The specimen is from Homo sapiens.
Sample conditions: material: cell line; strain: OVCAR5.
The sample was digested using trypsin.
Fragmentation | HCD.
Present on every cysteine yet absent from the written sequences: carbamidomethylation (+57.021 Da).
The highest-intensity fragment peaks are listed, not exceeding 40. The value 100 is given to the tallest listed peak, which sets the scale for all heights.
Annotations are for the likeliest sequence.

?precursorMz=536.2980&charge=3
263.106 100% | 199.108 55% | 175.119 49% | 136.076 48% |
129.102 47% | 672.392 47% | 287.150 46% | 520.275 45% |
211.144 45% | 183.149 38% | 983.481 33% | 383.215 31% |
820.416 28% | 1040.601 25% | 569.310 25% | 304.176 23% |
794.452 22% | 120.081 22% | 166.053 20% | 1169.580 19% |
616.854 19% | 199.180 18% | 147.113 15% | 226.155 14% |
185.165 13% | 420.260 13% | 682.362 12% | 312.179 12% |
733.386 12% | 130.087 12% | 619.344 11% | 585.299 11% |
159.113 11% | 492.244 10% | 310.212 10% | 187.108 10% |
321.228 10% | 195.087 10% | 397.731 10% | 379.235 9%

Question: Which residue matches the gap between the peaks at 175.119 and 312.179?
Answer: A residue mass of 137.059, that of histidine (H), matches the observed gap of 137.060.

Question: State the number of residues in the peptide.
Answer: 14 residues.

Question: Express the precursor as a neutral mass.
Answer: 1605.872 Da, i.e. (m/z − 1.00728) × 3.

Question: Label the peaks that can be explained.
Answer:
175.119  y1 +R
312.179  y2 +H
383.215  y3 +A
520.275  y4 +H
619.344  y5 +V
733.386  y6 +N
820.416  y7 +S
983.481  y8 +Y
492.244  y8++
1169.580  y10 +SV
585.299  y10++
226.155  b2 +KP
682.362  y12-H2O++
321.228  b3-H2O
211.144  b4-NH3++
310.212  int(PLV)
136.076  immonium Y

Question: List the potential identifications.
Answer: KPLVSVYSNVHAHR (very strong, 99%)

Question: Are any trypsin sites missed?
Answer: No, none.

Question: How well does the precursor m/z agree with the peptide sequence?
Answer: The theoretical value, m/z 536.2986, yields a relative error of -1.1 ppm.

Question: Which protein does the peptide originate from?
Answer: Malonyl-CoA-acyl carrier protein transacylase, mitochondrial (MCAT, Q8IVS2), residues 292 to 305.